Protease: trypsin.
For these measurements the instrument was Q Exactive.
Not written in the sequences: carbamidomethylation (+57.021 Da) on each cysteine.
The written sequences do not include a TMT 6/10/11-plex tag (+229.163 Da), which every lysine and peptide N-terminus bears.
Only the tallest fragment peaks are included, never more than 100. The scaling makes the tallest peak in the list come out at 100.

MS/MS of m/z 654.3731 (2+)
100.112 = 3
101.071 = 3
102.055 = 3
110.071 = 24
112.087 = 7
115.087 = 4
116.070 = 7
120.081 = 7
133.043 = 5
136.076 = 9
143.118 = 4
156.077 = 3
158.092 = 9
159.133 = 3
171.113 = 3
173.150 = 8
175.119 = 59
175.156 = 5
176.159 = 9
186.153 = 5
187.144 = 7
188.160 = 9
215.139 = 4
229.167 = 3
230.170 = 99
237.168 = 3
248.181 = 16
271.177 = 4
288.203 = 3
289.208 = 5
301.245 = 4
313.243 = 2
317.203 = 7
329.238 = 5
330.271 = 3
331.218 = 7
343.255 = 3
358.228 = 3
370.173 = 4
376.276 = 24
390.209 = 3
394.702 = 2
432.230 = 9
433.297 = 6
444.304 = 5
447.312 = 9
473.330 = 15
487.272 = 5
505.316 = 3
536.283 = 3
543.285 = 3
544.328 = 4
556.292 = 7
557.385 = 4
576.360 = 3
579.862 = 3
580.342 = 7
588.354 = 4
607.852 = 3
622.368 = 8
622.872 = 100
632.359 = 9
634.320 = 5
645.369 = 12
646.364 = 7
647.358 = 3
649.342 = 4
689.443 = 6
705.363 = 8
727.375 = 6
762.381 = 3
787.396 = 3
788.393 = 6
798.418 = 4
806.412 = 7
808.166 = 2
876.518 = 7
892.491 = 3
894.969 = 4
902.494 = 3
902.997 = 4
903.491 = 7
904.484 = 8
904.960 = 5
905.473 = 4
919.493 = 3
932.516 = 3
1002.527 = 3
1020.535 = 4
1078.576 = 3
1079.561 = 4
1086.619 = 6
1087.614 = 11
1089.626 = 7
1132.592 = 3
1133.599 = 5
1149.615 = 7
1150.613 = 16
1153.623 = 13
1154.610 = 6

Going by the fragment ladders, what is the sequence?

Charge 2+ and m/z 654.3731 put the neutral mass of the precursor at 1306.732 Da.

y series | from C-terminus | start H2O + H+ (19.018):
y1 175.119: +156.101 = R
y2 288.203: +113.084 = L/I
y ion 876.518: +588.315 = an unread stretch
Taking the last y ion from MH+ leaves 431.22 = tentatively A + M, or D + S, after taking off the terminal +229.16, order unknown

b ladder (N-terminus first), start = proton (1.007):
b1 317.203: +316.196 = S with the terminal +229.16
b2 432.230: +115.027 = D
b4 634.320: +202.090 = tentatively A + M, or T + T, order unknown
b5 705.363: +71.043 = A
b6 806.412: +101.049 = T
b7 919.493: +113.081 = L/I
b8 1020.535: +101.042 = T
Gap between the last b ion and the whole peptide (MH+, less water): 269.19 = tentatively L/I + R, order unknown

So far the sequence reads SD<202.090>ATLTLR, with masses in place of the unread parts. L = Leu or Ile.

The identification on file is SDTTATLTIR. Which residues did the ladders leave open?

TT weighs 202.095, for the gap of 202.090.
The peptide's calculated mass is 1306.730 Da.

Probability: 0.99
Identified fragments:
* 230.170 = cleaved tag
* 175.119 = y1
* 645.369 = prec-H2O^2
* 158.092 = y1-NH3
* 432.230 = b2
* 705.363 = b5
* 876.518 = y8
* 112.087 = Imm-R-NH3
* 317.203 = b1
* 806.412 = b6
* 788.393 = b6-H2O
* 289.208 = a1
* 634.320 = b4
* 487.272 = y9-H2O^2
* 1020.535 = b8
* 271.177 = y2-NH3
* 1002.527 = b8-H2O
* 919.493 = b7
* 288.203 = y2